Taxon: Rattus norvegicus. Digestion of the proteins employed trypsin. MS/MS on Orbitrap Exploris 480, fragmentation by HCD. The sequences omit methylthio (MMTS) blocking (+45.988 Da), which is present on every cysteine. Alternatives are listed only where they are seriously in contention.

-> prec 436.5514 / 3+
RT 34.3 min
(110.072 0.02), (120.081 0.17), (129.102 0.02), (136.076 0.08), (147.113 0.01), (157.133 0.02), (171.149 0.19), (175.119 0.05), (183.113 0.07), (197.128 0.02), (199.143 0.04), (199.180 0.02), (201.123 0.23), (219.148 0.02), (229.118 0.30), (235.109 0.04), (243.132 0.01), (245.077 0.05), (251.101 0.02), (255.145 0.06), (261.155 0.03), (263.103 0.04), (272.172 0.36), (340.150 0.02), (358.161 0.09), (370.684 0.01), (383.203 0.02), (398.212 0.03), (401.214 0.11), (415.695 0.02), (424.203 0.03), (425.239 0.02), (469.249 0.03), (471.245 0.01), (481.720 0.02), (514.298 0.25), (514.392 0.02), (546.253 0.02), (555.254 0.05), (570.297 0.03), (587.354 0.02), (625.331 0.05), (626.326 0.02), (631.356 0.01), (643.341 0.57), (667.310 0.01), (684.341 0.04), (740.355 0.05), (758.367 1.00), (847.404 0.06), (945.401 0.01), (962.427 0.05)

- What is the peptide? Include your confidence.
  * VVFDYNTAHNK [confident, 99%]

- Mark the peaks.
  - a2, 171.149
- immonium F, 120.081
- immonium Y, 136.076
- y7, 847.404
- y8, 962.427
- y9^2+, 555.254
- b2, 199.143
- y6, 684.341
- y3, 398.212
- y5, 570.297
- y7^2+, 424.203
- y4, 469.249
- y2, 261.155
- y8^2+, 481.720
- y1-H2O, 129.102
- immonium H, 110.072
- y9-H2O^2+, 546.253
- y7-NH3^2+, 415.695
- y8-NH3, 945.401
- y6-NH3, 667.310
- y1, 147.113
Likely interfering peptide: IDELEPR (2+, m/z 436.23): y1 175.119, b2 229.118, y2 272.172, b3 358.161, y3 401.214, b4 471.245, y4 514.298, y5 643.341, y6 758.367